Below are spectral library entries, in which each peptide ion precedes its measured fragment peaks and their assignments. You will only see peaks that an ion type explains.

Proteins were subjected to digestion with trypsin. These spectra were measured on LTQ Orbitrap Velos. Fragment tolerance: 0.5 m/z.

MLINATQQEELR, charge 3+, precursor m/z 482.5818
245.11:23 (b2) | 313.69:37 (b6-H2O^2) | 322.56:24 (b6^2) | 337.81:26 (y5^2)
401.60:32 (y6^2) | 417.30:48 (y3) | 450.79:54 (b8^2) | 452.11:34 (y7^2)
515.38:29 (b9^2) | 543.29:45 (b5) | 546.27:72 (y4) | 601.46:34 (y10^2)
644.35:27 (b6) | 674.35:100 (y5) | 675.33:28 (y5 13C)
Assignment confidence: near certain